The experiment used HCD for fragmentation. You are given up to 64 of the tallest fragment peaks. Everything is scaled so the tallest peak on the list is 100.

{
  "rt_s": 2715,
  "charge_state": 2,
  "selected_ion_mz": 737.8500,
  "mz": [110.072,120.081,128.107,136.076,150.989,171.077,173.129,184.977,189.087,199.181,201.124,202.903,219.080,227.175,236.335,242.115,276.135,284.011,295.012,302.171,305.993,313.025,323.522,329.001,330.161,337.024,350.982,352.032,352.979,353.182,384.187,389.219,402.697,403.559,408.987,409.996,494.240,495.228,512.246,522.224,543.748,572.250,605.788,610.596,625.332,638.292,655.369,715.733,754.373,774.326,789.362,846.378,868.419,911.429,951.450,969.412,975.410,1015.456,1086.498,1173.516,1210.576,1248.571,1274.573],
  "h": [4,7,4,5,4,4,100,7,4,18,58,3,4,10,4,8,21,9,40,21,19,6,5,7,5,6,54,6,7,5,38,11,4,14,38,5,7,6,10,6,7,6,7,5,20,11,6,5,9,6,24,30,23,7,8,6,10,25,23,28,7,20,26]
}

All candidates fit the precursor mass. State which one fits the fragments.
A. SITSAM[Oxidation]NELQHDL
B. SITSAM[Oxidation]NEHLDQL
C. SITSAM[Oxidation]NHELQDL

Option A. Counting the matched b and y ions gives 12 for A, 10 for B and 9 for C.

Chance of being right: 0.99
Ions assigned: y3 = 384.187; y4 = 512.246; y5 = 625.332; y6 = 754.373; y7 = 868.419; y8 = 1015.456; y9 = 1086.498; y9++ = 543.748; y10 = 1173.516; y11 = 1274.573; b2 = 201.124; b3 = 302.171; y4-H2O = 494.240; y4-NH3 = 495.228; y8-CH4SO = 951.450; y11-CH4SO = 1210.576; b11-H2O++ = 605.788; a2 = 173.129; internal TS-H2O = 171.077; internal TS = 189.087; internal AM[Oxidation] = 219.080; Imm-H = 110.072